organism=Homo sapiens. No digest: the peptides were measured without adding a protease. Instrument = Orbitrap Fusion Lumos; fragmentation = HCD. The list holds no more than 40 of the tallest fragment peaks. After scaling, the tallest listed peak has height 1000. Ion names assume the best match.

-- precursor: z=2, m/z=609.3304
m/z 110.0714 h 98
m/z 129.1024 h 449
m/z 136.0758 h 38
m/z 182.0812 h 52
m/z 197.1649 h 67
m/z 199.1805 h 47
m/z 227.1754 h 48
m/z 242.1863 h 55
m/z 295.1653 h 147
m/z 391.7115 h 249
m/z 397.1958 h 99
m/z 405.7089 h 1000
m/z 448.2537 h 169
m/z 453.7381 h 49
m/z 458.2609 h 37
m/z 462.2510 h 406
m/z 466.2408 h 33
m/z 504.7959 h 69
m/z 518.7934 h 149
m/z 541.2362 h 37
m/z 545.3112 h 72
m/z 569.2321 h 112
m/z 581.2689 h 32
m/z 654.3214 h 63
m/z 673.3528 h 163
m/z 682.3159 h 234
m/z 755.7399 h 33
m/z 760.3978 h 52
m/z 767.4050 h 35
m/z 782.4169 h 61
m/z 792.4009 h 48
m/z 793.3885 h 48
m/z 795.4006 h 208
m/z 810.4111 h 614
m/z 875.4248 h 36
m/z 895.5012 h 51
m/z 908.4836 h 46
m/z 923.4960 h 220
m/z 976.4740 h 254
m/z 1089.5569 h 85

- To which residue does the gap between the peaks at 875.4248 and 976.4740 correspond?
  The residue mass of threonine (T) is 101.0477, which matches the gap of 101.0492.

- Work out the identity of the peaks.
    182.08 y1
  295.17 y2
  545.31 y4
  760.40 y7
  875.42 y8
  976.47 y9
  1089.56 y10
  242.19 b2
  458.26 b4
  673.35 b7
  810.41 b8
  405.71 b8++
  923.50 b9
  462.25 b9++
  518.79 b10++
  792.40 b8-H2O
  793.39 b8-NH3
  397.20 b8-NH3++
  453.74 b9-NH3++
  782.42 a8
  895.50 a9
  199.18 internal IL-CO
  227.18 internal IL
  110.07 imm H
  136.08 imm Y

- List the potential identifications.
  KITDSAGHILY 99%